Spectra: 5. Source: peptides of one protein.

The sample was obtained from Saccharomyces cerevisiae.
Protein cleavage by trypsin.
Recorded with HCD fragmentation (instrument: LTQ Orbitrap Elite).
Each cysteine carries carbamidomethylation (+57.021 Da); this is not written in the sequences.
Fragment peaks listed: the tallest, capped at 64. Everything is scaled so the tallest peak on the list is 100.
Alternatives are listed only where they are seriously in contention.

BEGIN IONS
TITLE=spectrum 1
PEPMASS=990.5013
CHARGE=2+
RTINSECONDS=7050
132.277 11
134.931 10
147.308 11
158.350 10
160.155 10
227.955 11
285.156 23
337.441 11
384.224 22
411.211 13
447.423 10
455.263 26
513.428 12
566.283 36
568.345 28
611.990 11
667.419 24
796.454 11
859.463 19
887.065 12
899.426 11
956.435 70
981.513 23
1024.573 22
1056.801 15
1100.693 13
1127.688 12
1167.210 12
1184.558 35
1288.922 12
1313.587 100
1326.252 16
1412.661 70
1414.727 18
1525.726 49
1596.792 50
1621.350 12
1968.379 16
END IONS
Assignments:
285.156 → b3
384.224 → b4
455.263 → b5
566.283 → y6
568.345 → b6
667.419 → b7
796.454 → b8
899.426 → y9
956.435 → y10
981.513 → precursor-H2O++
1024.573 → b9
1184.558 → y11
1313.587 → y12
1412.661 → y13
1414.727 → b13
1525.726 → y14
1596.792 → y15
Sequence: GLNVALVEK[Succinyl]GDFASGTSSK
Match confidence: 99%

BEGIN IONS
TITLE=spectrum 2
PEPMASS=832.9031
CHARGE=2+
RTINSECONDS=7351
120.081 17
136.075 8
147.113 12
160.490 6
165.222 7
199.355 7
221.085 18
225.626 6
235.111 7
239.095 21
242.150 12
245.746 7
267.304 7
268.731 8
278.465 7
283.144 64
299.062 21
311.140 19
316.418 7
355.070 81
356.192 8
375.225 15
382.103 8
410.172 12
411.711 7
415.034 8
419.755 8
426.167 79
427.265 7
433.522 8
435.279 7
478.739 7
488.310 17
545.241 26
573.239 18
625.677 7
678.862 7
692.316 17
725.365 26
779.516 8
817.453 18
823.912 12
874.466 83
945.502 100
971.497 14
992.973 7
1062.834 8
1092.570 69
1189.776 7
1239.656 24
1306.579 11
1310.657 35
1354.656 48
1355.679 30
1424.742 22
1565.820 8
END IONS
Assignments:
120.081 → imm(F)
136.075 → imm(Y)
147.113 → y1
283.144 → a2
311.140 → b2
356.192 → internal-QNL
375.225 → y2
410.172 → internal-DFF
426.167 → b3
488.310 → y3
545.241 → a4
573.239 → b4
874.466 → y7
945.502 → y8
1092.570 → y9
1354.656 → y11
Sequence: FYDFFAGSQNLK[Succinyl]K
Match confidence: 95%

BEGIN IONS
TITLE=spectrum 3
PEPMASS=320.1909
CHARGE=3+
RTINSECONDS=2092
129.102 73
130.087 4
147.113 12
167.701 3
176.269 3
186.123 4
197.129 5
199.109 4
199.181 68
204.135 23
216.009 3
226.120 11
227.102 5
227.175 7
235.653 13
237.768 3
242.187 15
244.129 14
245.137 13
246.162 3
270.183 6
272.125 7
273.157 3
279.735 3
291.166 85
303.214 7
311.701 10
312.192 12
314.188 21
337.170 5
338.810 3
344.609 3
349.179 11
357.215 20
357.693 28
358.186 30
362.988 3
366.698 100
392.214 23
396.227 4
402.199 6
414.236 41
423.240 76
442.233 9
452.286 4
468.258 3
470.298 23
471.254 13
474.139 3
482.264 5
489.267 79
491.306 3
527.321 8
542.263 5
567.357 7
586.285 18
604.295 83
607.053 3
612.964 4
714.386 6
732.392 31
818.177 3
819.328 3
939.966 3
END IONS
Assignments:
129.102 → y1-H2O
130.087 → y1-NH3
147.113 → y1
186.123 → y2-H2O
199.109 → internal-PT
199.181 → a2
204.135 → y2
227.175 → b2
235.653 → b4++
242.187 → internal-IK
244.129 → internal-KD
245.137 → y5++
273.157 → y3-H2O
291.166 → y3
314.188 → precursor-H2O+++
357.215 → internal-IKD
357.693 → y7-H2O++
358.186 → y7-NH3++
366.698 → y7++
392.214 → y4
414.236 → y8-H2O++
423.240 → y8++
442.233 → internal-KDPT
452.286 → b4-H2O
470.298 → b4
471.254 → y5-H2O
489.267 → y5
567.357 → b5
586.285 → y6-H2O
604.295 → y6
714.386 → y7-H2O
732.392 → y7
Sequence: LIKDPTSGK
Match confidence: 99%

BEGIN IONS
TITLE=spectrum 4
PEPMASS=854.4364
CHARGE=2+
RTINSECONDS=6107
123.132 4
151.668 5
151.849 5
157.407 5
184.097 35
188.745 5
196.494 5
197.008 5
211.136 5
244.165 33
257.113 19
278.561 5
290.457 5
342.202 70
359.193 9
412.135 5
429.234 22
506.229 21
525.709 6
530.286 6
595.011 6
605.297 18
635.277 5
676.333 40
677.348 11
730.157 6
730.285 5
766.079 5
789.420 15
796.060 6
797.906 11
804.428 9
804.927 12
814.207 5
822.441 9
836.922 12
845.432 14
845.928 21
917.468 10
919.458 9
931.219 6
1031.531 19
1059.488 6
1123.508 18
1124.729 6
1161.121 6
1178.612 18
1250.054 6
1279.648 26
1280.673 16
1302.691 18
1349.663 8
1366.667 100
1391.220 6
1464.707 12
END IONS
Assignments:
244.165 → y2
342.202 → b2
359.193 → y3
429.234 → b3
506.229 → y4
530.286 → b4
605.297 → y5
676.333 → y6
677.348 → b5
789.420 → y7
797.906 → y13++
822.441 → precursor-CH4SO++
845.432 → precursor-H2O++
845.928 → precursor-NH3++
917.468 → y8
919.458 → b7
1031.531 → y9
1279.648 → y11
1349.663 → b11
1366.667 → y12
1464.707 → b12
Sequence: IK[Succinyl]STFNQIAVM[Oxidation]DPK
Match confidence: 99%

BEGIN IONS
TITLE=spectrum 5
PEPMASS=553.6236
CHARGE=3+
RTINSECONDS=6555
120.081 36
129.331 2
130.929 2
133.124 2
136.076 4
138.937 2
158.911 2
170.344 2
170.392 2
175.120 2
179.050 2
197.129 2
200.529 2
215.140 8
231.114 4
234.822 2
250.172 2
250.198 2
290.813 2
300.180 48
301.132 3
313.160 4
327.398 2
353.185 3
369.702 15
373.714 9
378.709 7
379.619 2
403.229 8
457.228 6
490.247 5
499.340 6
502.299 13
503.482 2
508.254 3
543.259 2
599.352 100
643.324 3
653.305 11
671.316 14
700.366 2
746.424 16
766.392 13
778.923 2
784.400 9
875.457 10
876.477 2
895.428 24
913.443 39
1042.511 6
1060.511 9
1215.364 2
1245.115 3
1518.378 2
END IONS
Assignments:
120.081 → imm(F)
136.076 → imm(Y)
175.120 → y1
197.129 → internal-PV
215.140 → a2
300.180 → y4++
301.132 → internal-HY
353.185 → b3-H2O
373.714 → y5++
403.229 → y2
457.228 → b7++
490.247 → b4-H2O
502.299 → y3
508.254 → b4
543.259 → internal-HYIE
599.352 → y4
643.324 → a5
653.305 → b5-H2O
671.316 → b5
746.424 → y5
766.392 → b6-H2O
784.400 → b6
875.457 → y6
895.428 → b7-H2O
913.443 → b7
1060.511 → b8
Sequence: ELQHYIEFPVK[Succinyl]R
Match confidence: 99%

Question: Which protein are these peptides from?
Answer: Glycerol-3-phosphate dehydrogenase, mitochondrial (GUT2, P32191).

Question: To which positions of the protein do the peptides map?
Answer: GLNVALVEKGDFASGTSSK (90-108), FYDFFAGSQNLKK (177-189), LIKDPTSGK (250-258), IKSTFNQIAVMDPK (312-325), ELQHYIEFPVKR (397-408).

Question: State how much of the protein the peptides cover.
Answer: The covered part amounts to 67 of 649 residues (10%).